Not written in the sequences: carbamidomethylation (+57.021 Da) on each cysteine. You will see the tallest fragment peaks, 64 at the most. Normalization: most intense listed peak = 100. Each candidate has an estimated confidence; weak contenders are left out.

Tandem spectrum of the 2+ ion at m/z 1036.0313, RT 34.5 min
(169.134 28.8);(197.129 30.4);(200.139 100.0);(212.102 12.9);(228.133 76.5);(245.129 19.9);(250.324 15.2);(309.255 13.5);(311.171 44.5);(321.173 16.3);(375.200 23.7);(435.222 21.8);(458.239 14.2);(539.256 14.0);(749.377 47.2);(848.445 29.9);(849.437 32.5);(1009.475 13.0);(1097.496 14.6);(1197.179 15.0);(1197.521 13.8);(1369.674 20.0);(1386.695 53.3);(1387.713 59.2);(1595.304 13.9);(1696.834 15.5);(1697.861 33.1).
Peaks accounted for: 321.173 [y3]; 435.222 [y4]; 749.377 [y7]; 848.445 [y8]; 1386.695 [y13]; 1696.834 [y16]; 228.133 [b2]; 375.200 [b3]; 1369.674 [y13-17]; 200.139 [a2]; 169.134 [int(PV-28)]; 197.129 [int(PV)]; 212.102 [int(NP)]; 245.129 [int(FP)]; 311.171 [int(PVN)]; 458.239 [int(FPVN)]; 539.256 [int(PNNNV)]
Proposed peptides:
1. NIFPVNPNNNVVSNINSSK [90%]
Mods: none
Intensity explained: 72%
Bonds covered: 7 of 18
Measured neutral mass: 2070.048 Da
Stretches of unproven order: N1-I2, P4-N6, P7-V11, S13-I15, S17-K19

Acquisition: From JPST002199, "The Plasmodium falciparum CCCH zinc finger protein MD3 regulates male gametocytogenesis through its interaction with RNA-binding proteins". The study asks how the CCCH zinc finger protein MD3 controls male gametocyte development in Plasmodium falciparum. Proximity labelling (BioID) of MD3 in gametocytes, followed by mass spectrometry of the biotinylated proteins, was used to map its interaction network. The sample: organism: Plasmodium falciparum. The peptides come from proteins digested with trypsin. These are HCD spectra.